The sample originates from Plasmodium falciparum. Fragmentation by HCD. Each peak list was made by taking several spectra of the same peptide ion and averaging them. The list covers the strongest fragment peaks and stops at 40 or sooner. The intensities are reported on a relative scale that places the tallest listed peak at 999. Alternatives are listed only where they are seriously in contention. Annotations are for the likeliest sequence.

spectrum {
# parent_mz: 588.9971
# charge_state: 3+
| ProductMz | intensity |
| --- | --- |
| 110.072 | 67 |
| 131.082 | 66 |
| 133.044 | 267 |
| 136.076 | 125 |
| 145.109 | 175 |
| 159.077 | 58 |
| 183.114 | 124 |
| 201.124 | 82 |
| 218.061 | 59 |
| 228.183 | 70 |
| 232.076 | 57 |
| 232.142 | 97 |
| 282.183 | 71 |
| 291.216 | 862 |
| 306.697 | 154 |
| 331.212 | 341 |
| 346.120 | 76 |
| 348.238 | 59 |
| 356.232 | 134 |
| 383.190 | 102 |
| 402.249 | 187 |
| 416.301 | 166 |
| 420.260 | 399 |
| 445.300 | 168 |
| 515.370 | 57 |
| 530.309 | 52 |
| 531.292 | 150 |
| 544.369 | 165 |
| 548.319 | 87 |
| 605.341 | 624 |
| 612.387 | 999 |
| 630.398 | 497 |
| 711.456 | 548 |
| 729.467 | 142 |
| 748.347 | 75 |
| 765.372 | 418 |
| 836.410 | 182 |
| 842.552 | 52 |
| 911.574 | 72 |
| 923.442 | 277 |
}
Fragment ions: 291.216 y1 +K(itraq4), 420.260 y2 +E, 548.319 y3 +Q, 605.341 y4 +G, 765.372 y5 +C(cam), 383.190 y5²⁺, 836.410 y6 +A, 923.442 y7 +S, 232.142 b1 +(itraq4)-S, 331.212 b2 +V, 630.398 b5 +LVS, 729.467 b6 +V, 842.552 b7 +L, 402.249 y2-H2O, 530.309 y3-H2O, 531.292 y3-NH3, 748.347 y5-NH3, 612.387 b5-H2O, 711.456 b6-H2O, 911.574 b8-H2O, 416.301 a3, 131.082 int. SA-CO, 159.077 int. SA, 183.114 int. LS-H2O, 201.124 int. LS, 218.061 int. C(cam)G, 232.076 int. AC(cam), 346.120 int. C(cam)GQ, 133.044 Imm-C(cam), 145.109 intact tag
Assignment: (itraq4)-SVLVSVLSAC(cam)GQEK(itraq4) [0.99]
Modified residues: an iTRAQ 4-plex tag on the N-terminus, carbamidomethylation on C10 and an iTRAQ 4-plex tag on K14 | Molecular formula: C70[13C]6H133N19[15N]2O24S | Calculated mass: 1763.9695 Da | Share of listed intensity explained: 87% | Order not shown by the fragments: L3-S5